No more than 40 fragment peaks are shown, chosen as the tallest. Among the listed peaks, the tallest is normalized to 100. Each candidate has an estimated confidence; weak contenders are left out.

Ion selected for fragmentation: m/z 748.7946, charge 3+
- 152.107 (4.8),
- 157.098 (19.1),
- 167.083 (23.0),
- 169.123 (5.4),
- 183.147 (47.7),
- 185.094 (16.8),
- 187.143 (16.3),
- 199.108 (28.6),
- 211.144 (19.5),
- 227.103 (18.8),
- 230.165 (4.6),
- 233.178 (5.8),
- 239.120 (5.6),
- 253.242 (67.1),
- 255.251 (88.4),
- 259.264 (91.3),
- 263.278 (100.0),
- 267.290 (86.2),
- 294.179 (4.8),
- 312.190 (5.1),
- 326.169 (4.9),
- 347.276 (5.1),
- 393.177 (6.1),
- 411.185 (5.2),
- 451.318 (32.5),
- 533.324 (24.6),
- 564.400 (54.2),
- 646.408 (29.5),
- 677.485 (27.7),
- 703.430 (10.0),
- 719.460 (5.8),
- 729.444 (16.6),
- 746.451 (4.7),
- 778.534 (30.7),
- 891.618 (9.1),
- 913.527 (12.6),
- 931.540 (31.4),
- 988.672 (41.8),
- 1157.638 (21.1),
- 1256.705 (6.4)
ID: (+304.21)-LDLTPSPEVPLTILK(+304.21)
Estimated probability: 0.99
Other possibilities: -
PTMs: a TMTpro tag on the N-terminus and a TMTpro tag on K15 | Precursor error: -0.8 ppm | Cleavages seen: 10 of 14 | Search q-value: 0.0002 | From protein: Legumain (Lgmn, G3I1H5) | Position in protein: 307-321 | Order not fixed by the main ion series: L1-D2, T4-S6, P7-E8
Matched peaks: 451.318 [y1]; 564.400 [y2]; 677.485 [y3]; 778.534 [y4]; 891.618 [y5]; 988.672 [y6]; 533.324 [b2]; 646.408 [b3]; 931.540 [b6]; 1157.638 [b8]; 1256.705 [b9]; 729.444 [b4-H2O]; 913.527 [b6-H2O]; 294.179 [internal LTP-H2O]; 312.190 [internal LTP]; 326.169 [internal PEV]; 411.185 [internal PSPE]

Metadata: The origin of the sample is Cricetulus griseus. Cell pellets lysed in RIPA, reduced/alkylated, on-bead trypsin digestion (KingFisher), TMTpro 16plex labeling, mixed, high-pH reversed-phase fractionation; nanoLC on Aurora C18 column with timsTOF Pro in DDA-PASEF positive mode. Sample conditions: run type: fraction series; strain: CHO-K1 GS; material: cells; extract: tryptic peptides, high pH reversed-phase fraction; fraction: fraction 4. Digest: trypsin. Spectrometer: timsTOF Pro.